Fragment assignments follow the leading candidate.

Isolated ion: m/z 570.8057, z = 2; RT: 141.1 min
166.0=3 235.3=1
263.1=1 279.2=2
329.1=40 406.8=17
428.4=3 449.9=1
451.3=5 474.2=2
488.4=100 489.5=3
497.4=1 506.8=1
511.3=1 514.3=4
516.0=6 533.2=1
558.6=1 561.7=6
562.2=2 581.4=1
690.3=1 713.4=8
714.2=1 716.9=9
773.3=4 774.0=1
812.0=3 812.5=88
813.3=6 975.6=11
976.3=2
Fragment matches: 166.0 = y1, 329.1 = y2, 428.4 = y3, 561.7 = parent-H2O^2, 713.4 = b4, 714.2 = b4 13C, 812.5 = b5, 813.3 = b5 13C, 975.6 = b6
Best hit: (+304.21)-GFGFVYF (90%)
PTMs: a TMTpro tag on the N-terminus; Theoretical neutral mass: 1139.5976 Da; Intensity explained: 49%; Bond coverage: 3 of 6; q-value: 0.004; Protein: Heterogeneous nuclear ribonucleoprotein A0 (Hnrnpa0, Q9CX86); Organism: Mus musculus

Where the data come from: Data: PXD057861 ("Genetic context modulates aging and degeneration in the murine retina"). The biological source of the sample is Mus musculus. The sample: material: retina; mixed conditions: nine mouse strains at 4, 12 and 18 months, both sexes, plus pooled carrier channel. Peptides were produced with trypsin as the protease. The instrument was Orbitrap Eclipse, and the fragmentation method was CID. Fragment masses are of low resolution, good to about 0.5 m/z.